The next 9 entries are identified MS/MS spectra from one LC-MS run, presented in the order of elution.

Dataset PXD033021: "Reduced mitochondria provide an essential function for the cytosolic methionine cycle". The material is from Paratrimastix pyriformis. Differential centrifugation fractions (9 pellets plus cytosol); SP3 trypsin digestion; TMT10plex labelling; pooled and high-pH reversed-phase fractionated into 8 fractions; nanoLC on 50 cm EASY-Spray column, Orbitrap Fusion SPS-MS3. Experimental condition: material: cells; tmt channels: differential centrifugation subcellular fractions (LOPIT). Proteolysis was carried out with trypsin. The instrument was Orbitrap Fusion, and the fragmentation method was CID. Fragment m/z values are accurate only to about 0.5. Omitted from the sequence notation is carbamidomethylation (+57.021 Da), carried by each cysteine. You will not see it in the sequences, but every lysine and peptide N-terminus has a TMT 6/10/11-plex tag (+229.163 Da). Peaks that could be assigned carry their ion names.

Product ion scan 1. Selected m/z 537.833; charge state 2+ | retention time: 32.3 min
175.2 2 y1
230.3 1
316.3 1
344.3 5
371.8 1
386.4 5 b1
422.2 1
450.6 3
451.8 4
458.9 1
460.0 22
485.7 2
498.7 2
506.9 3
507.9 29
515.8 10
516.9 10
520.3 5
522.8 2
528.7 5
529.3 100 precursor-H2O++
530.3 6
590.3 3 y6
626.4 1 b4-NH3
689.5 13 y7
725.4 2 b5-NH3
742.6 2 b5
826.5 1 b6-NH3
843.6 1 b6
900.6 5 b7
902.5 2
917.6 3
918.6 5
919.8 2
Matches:
1. RVSAVTGR - 98%
Share of listed intensity explained: 52%; Precursor neutral mass: 1073.651 Da

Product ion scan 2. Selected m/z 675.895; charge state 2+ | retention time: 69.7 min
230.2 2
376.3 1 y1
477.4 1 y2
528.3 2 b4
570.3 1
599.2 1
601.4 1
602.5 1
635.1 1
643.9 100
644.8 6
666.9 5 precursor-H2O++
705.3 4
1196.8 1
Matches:
1. GAGLAQM(ox)TK - 90%
Share of listed intensity explained: 7%; Precursor neutral mass: 1349.775 Da

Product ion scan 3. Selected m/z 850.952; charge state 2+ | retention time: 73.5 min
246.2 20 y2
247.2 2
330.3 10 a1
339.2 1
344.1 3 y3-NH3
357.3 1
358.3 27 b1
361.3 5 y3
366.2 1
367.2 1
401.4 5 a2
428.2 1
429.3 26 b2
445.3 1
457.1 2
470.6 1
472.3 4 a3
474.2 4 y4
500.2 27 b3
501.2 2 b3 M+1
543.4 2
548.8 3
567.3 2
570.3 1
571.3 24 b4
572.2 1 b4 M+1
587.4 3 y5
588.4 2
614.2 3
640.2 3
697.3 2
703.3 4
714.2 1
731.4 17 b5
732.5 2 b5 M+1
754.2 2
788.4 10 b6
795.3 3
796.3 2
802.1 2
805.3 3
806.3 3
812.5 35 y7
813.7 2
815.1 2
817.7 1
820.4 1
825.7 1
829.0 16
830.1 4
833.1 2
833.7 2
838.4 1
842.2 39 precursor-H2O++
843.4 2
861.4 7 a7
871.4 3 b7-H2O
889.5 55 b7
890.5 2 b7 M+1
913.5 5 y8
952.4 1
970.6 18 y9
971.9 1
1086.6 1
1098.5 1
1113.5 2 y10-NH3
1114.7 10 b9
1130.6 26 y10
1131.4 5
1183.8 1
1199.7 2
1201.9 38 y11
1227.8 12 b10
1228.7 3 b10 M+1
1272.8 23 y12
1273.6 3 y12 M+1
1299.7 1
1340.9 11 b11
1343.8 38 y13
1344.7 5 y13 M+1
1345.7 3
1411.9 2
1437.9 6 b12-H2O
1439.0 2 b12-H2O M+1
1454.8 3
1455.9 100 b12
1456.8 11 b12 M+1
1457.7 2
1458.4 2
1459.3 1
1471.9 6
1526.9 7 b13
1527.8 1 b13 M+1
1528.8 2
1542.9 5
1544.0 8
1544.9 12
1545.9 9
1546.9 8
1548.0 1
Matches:
1. QAAACGTPQIIDAR - 99%
Share of listed intensity explained: 80%; Precursor neutral mass: 1699.889 Da

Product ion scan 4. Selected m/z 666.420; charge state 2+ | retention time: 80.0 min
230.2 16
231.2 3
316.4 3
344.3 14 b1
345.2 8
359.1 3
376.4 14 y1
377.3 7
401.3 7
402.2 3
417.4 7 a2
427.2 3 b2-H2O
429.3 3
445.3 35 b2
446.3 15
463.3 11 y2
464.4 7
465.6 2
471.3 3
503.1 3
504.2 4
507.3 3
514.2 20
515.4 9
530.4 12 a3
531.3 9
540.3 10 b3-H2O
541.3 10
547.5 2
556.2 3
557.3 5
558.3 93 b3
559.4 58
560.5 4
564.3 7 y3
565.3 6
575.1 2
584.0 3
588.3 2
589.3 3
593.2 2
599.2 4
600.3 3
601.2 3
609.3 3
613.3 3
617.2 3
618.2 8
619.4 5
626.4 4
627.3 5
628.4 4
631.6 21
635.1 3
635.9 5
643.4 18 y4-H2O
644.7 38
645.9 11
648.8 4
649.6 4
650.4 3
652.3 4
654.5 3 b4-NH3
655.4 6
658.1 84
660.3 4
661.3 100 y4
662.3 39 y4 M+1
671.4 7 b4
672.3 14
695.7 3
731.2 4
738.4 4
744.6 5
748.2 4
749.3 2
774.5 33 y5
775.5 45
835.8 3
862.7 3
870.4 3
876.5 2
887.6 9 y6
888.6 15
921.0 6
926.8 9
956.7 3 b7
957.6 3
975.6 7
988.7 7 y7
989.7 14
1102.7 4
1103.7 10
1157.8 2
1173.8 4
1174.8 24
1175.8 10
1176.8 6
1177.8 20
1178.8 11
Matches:
1. NTIIPTSK - 99%
Share of listed intensity explained: 38%; Precursor neutral mass: 1330.825 Da

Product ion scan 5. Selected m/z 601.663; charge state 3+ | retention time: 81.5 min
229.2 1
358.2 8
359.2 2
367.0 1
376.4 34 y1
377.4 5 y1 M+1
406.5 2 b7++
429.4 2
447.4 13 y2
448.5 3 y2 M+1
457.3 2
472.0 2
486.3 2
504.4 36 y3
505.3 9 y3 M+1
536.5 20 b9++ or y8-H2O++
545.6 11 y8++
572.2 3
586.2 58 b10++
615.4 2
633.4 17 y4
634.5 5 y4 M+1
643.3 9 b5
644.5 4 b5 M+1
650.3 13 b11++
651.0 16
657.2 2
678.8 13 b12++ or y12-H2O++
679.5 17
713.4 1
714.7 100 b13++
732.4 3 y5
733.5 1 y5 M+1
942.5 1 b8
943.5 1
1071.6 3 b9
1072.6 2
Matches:
1. EAAAAAPMEVEGAK - 99%
Share of listed intensity explained: 85%; Precursor neutral mass: 1801.967 Da

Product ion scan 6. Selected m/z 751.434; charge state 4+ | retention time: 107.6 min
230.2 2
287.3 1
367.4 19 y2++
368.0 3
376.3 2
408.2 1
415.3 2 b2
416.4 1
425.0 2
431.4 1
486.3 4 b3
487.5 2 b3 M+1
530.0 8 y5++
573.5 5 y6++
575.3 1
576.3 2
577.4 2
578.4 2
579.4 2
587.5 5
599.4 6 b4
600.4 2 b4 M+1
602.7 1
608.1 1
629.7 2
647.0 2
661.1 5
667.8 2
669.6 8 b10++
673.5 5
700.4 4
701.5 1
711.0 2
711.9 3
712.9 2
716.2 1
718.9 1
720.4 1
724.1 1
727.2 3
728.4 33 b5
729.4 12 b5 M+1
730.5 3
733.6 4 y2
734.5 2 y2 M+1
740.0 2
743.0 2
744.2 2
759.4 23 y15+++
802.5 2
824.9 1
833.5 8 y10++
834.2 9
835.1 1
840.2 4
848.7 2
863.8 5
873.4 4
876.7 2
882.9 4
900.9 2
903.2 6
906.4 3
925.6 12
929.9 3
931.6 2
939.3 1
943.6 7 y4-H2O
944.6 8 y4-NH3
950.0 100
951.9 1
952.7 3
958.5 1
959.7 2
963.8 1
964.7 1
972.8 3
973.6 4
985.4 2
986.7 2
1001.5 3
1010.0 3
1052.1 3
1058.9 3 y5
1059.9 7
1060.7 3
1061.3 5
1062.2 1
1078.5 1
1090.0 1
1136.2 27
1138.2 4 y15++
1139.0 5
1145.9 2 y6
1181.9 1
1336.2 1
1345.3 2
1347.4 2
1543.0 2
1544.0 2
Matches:
1. GQALEPCPVRPFYISPLDKK - 99%
Share of listed intensity explained: 33%; Precursor neutral mass: 3001.707 Da

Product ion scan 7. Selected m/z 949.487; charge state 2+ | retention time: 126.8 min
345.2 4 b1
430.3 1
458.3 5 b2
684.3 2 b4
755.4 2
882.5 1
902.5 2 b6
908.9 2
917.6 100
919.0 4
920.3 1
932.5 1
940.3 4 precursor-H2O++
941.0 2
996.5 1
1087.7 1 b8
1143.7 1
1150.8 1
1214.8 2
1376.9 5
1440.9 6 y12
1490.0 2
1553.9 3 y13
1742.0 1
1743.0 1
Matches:
1. DLPEAFGQLM(ox)NVYR - 90%
Share of listed intensity explained: 18%; Precursor neutral mass: 1896.959 Da

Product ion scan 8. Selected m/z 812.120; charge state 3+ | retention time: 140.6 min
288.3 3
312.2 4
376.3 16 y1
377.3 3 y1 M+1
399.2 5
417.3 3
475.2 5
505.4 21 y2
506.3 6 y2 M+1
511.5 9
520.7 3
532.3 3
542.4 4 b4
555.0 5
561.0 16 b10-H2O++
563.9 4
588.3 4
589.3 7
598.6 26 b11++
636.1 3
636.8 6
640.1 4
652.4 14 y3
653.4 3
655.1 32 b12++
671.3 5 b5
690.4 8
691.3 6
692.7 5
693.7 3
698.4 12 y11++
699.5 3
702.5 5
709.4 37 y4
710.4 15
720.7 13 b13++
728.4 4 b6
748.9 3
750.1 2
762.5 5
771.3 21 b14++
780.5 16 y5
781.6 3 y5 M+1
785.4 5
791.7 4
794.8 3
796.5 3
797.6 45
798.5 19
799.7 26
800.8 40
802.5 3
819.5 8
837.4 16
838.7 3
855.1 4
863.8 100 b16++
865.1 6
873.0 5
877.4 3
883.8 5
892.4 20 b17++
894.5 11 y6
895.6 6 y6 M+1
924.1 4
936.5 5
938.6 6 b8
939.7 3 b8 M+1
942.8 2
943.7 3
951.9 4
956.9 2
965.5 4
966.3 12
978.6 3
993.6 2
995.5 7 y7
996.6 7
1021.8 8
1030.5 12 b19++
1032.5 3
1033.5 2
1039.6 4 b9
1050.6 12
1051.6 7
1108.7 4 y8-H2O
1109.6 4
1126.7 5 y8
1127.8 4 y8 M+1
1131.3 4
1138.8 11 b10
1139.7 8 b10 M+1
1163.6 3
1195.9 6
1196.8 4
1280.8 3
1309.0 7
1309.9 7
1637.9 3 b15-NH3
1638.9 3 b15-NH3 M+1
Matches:
1. LGAAEGPLTVGIMTNAGFEK - 99%
Share of listed intensity explained: 51%; Precursor neutral mass: 2433.338 Da

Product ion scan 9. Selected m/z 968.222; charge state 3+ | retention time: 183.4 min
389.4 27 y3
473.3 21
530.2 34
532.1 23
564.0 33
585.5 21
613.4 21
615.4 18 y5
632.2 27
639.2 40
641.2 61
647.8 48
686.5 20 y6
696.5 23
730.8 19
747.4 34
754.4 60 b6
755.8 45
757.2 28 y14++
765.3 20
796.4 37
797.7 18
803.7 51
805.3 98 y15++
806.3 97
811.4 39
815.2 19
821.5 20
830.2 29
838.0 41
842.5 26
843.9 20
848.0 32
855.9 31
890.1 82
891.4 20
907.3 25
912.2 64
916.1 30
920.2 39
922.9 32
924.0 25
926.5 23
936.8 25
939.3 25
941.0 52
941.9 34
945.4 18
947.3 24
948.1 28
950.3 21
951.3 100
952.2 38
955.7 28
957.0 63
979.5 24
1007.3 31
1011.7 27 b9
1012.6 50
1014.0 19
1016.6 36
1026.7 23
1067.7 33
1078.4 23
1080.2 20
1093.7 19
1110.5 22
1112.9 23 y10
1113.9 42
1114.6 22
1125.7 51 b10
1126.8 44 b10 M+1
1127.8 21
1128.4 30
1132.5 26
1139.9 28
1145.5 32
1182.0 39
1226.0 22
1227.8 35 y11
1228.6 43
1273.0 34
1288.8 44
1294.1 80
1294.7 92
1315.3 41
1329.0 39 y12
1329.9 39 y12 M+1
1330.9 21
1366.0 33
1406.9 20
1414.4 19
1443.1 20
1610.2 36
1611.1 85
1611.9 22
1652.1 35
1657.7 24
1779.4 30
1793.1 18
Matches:
1. GVAALIGEANPAPALTDSPLEALLLTR - 99%
Share of listed intensity explained: 15%; Precursor neutral mass: 2901.644 Da